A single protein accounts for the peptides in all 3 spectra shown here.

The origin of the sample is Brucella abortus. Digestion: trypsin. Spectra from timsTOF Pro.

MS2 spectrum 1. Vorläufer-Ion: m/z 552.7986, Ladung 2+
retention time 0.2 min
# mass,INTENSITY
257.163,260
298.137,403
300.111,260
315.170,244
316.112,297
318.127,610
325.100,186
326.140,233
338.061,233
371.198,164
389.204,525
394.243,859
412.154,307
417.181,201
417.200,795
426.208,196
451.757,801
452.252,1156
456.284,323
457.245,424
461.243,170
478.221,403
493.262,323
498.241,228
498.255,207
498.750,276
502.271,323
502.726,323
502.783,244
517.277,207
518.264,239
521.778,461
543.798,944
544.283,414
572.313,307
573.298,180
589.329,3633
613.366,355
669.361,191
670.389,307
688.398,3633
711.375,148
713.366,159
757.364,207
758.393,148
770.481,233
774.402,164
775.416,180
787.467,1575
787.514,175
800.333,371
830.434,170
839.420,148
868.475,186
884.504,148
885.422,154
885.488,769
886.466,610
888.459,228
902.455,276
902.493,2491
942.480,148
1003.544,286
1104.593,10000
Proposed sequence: TTDVVKEGQK
Estimated probability: 0.99
Peaks accounted for:
y4: 461.243
y5: 589.329
y6: 688.398
y7: 787.467
y7(2+): 394.243
y8: 902.493
y8(2+): 451.757
y9: 1003.544
y9(2+): 502.271
b3: 318.127
b4: 417.200
b8: 830.434
y2-H2O: 257.163
y3-NH3: 315.170
y5-NH3: 572.313
y6-H2O: 670.389
y9-H2O(2+): 493.262
b5-H2O: 498.255
a4: 389.204
precursor-H2O(2+): 543.798
precursor-NH3(2+): 544.283
precursor: 1104.593
int. VVKE: 456.284

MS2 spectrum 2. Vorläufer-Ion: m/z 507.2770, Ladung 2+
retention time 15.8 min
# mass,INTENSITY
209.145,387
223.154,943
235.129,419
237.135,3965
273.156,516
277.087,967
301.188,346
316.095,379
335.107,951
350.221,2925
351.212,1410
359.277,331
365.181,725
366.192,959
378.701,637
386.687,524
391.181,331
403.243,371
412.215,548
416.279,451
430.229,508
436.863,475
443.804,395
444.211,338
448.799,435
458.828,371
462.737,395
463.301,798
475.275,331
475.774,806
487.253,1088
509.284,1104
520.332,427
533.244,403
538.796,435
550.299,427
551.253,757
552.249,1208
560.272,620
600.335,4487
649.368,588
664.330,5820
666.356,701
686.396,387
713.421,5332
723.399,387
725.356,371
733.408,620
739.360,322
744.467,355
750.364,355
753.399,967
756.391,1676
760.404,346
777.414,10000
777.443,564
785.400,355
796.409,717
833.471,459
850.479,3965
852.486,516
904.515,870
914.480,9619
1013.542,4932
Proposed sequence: VHILGEM[+15.9949]AK
Estimated probability: 0.99
Peaks accounted for:
y3: 365.181
y5: 551.253
y6: 664.330
y7: 777.414
y8: 914.480
b2: 237.135
b3: 350.221
b4: 463.301
b5: 520.332
b6: 649.368
b7: 796.409
y3-CH4SO: 301.188
y4-CH4SO: 430.229
y5-CH4SO: 487.253
y5-H2O: 533.244
y6-CH4SO: 600.335
y7-CH4SO: 713.421
y7-NH3: 760.404
y8-CH4SO: 850.479
precursor-CH4SO(2+): 475.275
precursor: 1013.542
int. EM[+15.9949]: 277.087

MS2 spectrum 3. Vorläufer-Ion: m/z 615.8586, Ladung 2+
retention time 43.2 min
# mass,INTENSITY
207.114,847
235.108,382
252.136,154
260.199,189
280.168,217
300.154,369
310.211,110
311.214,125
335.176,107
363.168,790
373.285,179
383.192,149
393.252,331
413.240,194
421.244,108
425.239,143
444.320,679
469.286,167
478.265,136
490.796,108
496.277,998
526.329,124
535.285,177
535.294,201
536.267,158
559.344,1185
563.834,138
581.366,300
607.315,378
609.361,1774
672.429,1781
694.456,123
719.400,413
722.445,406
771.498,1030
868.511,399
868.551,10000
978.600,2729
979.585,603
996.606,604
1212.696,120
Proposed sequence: SFQPVIDAIIK
Estimated probability: 0.99
Peaks accounted for:
y2: 260.199
y3: 373.285
y4: 444.320
y5: 559.344
y6: 672.429
y7: 771.498
y8: 868.551
y9: 996.606
b2: 235.108
b3: 363.168
y9-H2O: 978.600
y9-NH3: 979.585
y10-NH3(2+): 563.834
a2: 207.114
a3: 335.176
int. IDA: 300.154
int. PVI: 310.211
int. IDAI: 413.240
int. PVID: 425.239
int. PVIDA: 496.277
int. PVIDAI: 609.361

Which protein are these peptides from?
Polyribonucleotide nucleotidyltransferase (pnp, Q57A96).

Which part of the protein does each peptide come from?
SFQPVIDAIIK (211-221), VHILGEMAK (533-541), TTDVVKEGQK (664-673).

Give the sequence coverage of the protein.
4% (30 of 714 residues).